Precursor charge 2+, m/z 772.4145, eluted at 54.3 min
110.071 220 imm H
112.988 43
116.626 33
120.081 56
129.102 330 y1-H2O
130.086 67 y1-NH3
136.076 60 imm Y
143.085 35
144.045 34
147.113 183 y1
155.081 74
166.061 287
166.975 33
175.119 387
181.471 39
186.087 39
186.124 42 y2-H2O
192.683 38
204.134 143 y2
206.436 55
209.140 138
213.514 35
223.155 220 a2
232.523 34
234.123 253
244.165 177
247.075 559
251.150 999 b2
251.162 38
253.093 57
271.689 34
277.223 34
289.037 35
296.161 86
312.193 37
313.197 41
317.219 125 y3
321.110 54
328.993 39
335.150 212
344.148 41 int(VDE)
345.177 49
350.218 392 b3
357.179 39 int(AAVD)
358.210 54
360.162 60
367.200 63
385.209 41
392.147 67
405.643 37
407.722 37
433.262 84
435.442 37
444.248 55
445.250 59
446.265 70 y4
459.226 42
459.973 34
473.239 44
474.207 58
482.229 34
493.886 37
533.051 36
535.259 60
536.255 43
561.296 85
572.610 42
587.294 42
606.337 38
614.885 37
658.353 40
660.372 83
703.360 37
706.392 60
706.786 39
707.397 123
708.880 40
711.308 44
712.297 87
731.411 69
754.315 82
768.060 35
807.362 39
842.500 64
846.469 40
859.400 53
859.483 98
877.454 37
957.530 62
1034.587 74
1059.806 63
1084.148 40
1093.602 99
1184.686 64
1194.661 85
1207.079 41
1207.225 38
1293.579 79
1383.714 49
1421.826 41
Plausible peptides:
  LHVTYAGAAVDELGK (confidence 0.90)
Modified residues: none | Molecular formula: C69H110N18O22 | Precursor error: +6.6 ppm | Bond coverage: 6 of 14 | From protein: Phosphatidylethanolamine-binding protein 1 (PEBP1, P30086) | Location: 25-39 | Organism: Homo sapiens | Precursor neutral mass: 1542.814 Da | Residues whose order the peaks leave open: L1-H2, T4-D11

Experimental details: Sampled organism(s): Homo sapiens. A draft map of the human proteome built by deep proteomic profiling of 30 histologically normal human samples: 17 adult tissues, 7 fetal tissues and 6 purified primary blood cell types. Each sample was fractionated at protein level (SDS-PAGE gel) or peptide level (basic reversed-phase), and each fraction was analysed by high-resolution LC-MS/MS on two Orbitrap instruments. Recorded for this sample: clinical group: histologically normal; time: adult; material: frontal cortex; extract: basic reversed-phase peptide fractionation; method: basic reversed-phase fractionation, LTQ Orbitrap Elite; fraction: 13. Note that fragmentation was by HCD.